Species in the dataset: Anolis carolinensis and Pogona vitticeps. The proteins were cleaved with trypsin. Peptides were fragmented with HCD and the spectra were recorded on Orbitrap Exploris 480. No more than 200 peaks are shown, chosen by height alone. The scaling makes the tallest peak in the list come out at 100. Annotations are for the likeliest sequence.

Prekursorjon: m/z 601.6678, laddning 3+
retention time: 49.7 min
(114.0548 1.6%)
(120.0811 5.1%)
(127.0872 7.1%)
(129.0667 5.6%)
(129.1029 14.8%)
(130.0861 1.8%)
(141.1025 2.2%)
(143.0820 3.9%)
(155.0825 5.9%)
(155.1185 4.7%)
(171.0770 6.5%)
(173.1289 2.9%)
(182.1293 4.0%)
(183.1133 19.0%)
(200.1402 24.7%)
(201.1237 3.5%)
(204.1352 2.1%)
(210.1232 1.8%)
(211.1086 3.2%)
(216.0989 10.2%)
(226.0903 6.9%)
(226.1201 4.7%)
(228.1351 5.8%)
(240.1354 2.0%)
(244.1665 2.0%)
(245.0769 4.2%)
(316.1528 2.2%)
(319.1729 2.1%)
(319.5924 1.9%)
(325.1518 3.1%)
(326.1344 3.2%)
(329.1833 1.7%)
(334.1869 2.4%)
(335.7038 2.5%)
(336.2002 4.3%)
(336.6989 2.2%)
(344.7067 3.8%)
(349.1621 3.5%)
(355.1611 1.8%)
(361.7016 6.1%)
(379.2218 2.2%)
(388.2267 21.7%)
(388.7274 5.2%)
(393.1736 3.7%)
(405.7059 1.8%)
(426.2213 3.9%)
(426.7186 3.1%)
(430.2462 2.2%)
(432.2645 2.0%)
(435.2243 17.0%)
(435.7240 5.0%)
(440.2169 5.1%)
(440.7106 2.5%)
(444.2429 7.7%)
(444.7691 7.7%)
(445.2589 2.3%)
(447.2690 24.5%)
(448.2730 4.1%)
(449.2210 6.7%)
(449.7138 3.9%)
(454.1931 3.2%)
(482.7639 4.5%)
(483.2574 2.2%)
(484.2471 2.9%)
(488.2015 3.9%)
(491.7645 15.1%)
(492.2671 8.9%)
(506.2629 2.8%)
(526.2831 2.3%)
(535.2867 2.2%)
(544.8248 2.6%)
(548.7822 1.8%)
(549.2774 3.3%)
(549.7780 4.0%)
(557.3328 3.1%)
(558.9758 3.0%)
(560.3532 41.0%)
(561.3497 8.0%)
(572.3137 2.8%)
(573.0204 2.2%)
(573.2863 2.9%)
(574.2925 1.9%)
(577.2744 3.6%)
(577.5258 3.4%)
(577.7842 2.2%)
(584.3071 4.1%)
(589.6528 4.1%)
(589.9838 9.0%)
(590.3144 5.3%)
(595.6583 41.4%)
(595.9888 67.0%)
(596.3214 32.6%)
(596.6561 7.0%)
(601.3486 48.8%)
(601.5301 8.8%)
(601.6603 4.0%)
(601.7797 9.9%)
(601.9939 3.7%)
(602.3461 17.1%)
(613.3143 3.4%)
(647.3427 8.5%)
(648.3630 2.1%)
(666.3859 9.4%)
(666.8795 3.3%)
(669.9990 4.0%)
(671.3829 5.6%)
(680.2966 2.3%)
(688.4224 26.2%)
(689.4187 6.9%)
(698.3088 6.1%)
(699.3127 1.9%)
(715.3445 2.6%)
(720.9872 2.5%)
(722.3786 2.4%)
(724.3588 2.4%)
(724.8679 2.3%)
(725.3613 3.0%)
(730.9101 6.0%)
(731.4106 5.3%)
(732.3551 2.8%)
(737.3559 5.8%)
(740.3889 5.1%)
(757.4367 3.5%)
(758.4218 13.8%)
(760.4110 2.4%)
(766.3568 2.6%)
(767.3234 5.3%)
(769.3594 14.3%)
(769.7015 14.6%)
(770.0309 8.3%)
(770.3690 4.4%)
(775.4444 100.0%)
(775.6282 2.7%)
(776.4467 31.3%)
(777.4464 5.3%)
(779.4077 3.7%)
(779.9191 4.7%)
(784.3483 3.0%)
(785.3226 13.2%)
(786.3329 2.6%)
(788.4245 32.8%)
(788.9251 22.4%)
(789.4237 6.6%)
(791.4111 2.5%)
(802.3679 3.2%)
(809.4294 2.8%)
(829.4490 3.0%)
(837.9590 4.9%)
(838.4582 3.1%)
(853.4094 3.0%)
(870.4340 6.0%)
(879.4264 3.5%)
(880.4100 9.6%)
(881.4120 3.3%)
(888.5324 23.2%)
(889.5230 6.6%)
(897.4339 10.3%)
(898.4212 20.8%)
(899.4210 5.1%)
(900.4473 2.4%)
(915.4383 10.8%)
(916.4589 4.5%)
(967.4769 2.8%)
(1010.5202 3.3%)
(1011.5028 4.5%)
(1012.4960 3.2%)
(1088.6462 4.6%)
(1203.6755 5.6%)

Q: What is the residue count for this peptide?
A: Its length is 16 residues.

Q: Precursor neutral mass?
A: It is 1801.982 Da, since (m/z − 1.00728) × 3 gives that value.

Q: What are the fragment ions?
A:
204.1352 → y2
447.2690 → y4
560.3532 → y5
344.7067 → y6++
775.4444 → y7
388.2267 → y7++
888.5324 → y8
444.7691 → y8++
1088.6462 → y10
544.8248 → y10++
1203.6755 → y11
666.3859 → y12++
730.9101 → y13++
788.4245 → y14++
837.9590 → y15++
558.9758 → y15+++
228.1351 → b2
802.3679 → b7
915.4383 → b8
722.3786 → b13++
129.1029 → y1-H2O
130.0861 → y1-NH3
430.2462 → y4-NH3
671.3829 → y6-NH3
335.7038 → y6-H2O++
336.2002 → y6-NH3++
757.4367 → y7-H2O
758.4218 → y7-NH3
379.2218 → y7-H2O++
829.4490 → y15-NH3++
210.1232 → b2-H2O
211.1086 → b2-NH3
325.1518 → b3-H2O
326.1344 → b3-NH3
454.1931 → b4-H2O
698.3088 → b6-NH3
349.1621 → b6-H2O++
784.3483 → b7-H2O
393.1736 → b7-NH3++
897.4339 → b8-H2O
898.4212 → b8-NH3
449.2210 → b8-H2O++
449.7138 → b8-NH3++
1010.5202 → b9-H2O
1011.5028 → b9-NH3
549.2774 → b10-H2O++
613.3143 → b11-H2O++
791.4111 → b14-H2O++
200.1402 → a2
595.6583 → prec-H2O+++
595.9888 → prec-NH3+++
601.6603 → prec+++
173.1289 → int. SL-CO
183.1133 → int. SL-H2O
201.1237 → int. SL
216.0989 → int. SQ
245.0769 → int. DE
316.1528 → int. DSL
329.1833 → int. ISQ
488.2015 → int. DEKD
336.6989 → y6-NH3++ M+1
388.7274 → y7++ M+1
448.2730 → y4 M+1
549.7780 → b10-H2O++ M+1
596.3214 → prec-NH3+++ M+1
596.6561 → prec-NH3+++ M+2
601.9939 → prec+++ M+1
699.3127 → b6-NH3 M+1
731.4106 → y13++ M+1
776.4467 → y7 M+1
777.4464 → y7 M+2
788.9251 → y14++ M+1
789.4237 → y14++ M+2
838.4582 → y15++ M+1
899.4210 → b8-NH3 M+1

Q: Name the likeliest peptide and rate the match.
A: QVDEKDSLISQLSRGK
ID confidence: fairly high, 90%